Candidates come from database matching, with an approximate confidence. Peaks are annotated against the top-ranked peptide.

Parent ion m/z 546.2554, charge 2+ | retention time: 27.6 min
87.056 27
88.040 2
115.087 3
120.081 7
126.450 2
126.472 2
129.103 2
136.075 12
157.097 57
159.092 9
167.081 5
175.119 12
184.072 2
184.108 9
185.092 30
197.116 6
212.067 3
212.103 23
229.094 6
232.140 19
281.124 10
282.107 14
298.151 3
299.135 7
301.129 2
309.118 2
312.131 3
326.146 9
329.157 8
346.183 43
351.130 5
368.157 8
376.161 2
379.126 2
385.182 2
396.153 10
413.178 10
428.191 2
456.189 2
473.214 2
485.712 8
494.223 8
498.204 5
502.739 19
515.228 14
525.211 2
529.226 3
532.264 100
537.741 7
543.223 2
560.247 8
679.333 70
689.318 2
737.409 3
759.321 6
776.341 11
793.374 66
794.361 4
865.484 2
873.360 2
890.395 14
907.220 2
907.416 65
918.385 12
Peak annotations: y1 +R (175.119), y2 +G (232.140), y3 +N (346.183), y4 +W (532.264), y5 +F (679.333), y6 +N (793.374), y7 +N (907.416), y8++ +P (502.739), b2 +SP (185.092), b3 +N (299.135), b4 +N (413.178), b5 +F (560.247), y3-NH3 (329.157), y6-NH3 (776.341), y7-NH3 (890.395), y8-NH3++ (494.223), b2-H2O (167.081), b3-H2O (281.124), b3-NH3 (282.107), b4-NH3 (396.153), b5-NH3 (543.223), a2 (157.097), a4 (385.182), prec-NH3++ (537.741), internal PN-CO (184.108), internal PN (212.103), internal NN (229.094), internal WN (301.129), internal PNN (326.146), internal NNF (376.161), internal PNNF (473.214), imm. N (87.056), imm. F (120.081), imm. W (159.092)
Candidate: SPNNFWNGR
How sure: very strong, 99%
Modified residues: none
Molecular formula: C48H66N16O14
Matched intensity: 85%
From protein: F-actin-capping protein subunit alpha (SMACR_06334, A0A8S8ZZZ7)
Position in protein: 153-161
Organism: Sordaria macrospora
Neutral mass: 1090.496 Da
Termini: one end was not made by the enzyme

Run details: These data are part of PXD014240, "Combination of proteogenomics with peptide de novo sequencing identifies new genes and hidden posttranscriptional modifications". The material is from Sordaria macrospora. Sample conditions: strain: R19027 (wild type); genotype: wild type; genome: PRJNA391581; material: mycelium; time: 7 days; medium: BMM liquid medium; method: trypsin digestion, pH 8. The digesting enzyme was trypsin.